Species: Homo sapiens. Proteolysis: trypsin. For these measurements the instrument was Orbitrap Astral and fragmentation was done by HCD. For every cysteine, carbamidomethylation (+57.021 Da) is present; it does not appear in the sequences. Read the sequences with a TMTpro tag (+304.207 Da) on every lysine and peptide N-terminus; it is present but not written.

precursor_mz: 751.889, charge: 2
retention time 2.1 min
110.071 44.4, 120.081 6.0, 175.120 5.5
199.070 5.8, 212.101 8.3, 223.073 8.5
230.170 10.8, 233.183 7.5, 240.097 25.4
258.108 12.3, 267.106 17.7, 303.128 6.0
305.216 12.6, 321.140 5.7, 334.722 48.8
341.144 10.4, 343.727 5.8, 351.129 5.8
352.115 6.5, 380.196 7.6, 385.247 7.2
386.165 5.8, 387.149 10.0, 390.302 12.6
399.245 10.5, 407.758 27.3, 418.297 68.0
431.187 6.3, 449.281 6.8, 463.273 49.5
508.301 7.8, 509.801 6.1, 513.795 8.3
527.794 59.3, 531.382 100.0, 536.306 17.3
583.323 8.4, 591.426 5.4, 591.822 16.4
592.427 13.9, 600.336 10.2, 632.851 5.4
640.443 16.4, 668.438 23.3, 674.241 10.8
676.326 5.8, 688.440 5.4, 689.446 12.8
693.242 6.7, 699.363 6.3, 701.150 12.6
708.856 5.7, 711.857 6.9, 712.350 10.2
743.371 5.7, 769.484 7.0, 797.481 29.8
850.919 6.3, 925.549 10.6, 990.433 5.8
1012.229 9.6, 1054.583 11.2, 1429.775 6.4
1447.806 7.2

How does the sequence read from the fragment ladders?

At charge 2+, a precursor m/z of 751.889 gives a neutral mass of 1501.763 Da.

Here is the b series, read from the N-terminus and starting from a proton (1.007):
b1 418.297: +417.290 = L/I with the terminal +304.21
b2 531.382: +113.085 = L/I
b3 668.438: +137.056 = H
b4 797.481: +129.043 = E
b5 925.549: +128.068 = Q
b6 1054.583: +129.034 = E
Subtract the last b ion from the whole peptide (MH+, less water): 430.18 = a stretch of undetermined residues

From these steps alone: LLHEQE[gap 430.18]. L stands for leucine or isoleucine, which have the same mass.

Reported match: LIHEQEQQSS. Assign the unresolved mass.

430.18 = QQSS (calculated 430.181)
Peptide mass: 1501.770 Da (calculated).

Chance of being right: 99%
Fragment annotation: 531.38: b2 | 418.30: b1 | 527.79: b6^2+ | 463.27: b5^2+ | 110.07: immonium H | 797.48: b4 | 240.10: internal EQ-18 | 668.44: b3 | 267.11: internal HE | 640.44: a3 | 591.82: b7^2+ | 390.30: a1 | 258.11: internal EQ | 1054.58: b6 | 925.55: b5 | 387.15: internal EQE | 769.48: a4 | 431.19: y4-18 | 699.36: b9^2+ | 303.13: y3-18 | 386.17: internal QEQ | 321.14: y3 | 743.37: p-17^2+